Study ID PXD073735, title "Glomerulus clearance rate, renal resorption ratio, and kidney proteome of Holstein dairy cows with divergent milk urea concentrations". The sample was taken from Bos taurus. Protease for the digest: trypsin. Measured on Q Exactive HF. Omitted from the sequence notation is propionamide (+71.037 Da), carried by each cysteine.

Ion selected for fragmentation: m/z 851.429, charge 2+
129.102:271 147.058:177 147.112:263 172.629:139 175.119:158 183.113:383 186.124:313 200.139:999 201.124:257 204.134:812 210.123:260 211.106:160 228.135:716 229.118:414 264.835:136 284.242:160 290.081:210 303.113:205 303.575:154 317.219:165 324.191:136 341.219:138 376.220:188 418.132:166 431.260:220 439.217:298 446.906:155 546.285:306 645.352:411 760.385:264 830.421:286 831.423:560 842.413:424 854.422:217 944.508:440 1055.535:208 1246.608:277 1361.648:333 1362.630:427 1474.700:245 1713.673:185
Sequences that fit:
#1 QVIDCQLADVN[Deamidated]NIGK [0.90]
#2 QVIDCQLADVNN[Deamidated]IGK [0.05]
The site of the modification is ambiguous.
Mods: deamidation on N11 | Molecular formula: C71H120N20O26S | Calculated monoisotopic mass: 1700.8403 Da | Cleavages seen: 12 of 14 | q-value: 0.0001 | Protein: Cytosol aminopeptidase (LAP3, P00727) | Location: 441-455 | Observed mass: 1700.843 Da | Order not fixed by the main ion series: Q1-V2, C5-Q6
Fragment matches (top candidate): 129.102 -> y1-H2O; 147.112 -> y1; 186.124 -> y2-H2O; 200.139 -> a2; 201.124 -> int. ID-CO; 204.134 -> y2; 210.123 -> b2-H2O; 211.106 -> b2-NH3; 228.135 -> b2; 229.118 -> int. ID; 290.081 -> int. DC; 303.113 -> int. CQ; 317.219 -> y3; 324.191 -> b3-NH3; 341.219 -> b3; 431.260 -> y4; 439.217 -> b4-NH3; 546.285 -> y5; 645.352 -> y6; 760.385 -> y7; 831.423 -> y8; 842.413 -> precursor-H2O^2; 944.508 -> y9; 1055.535 -> y10-NH3; 1246.608 -> y11; 1361.648 -> y12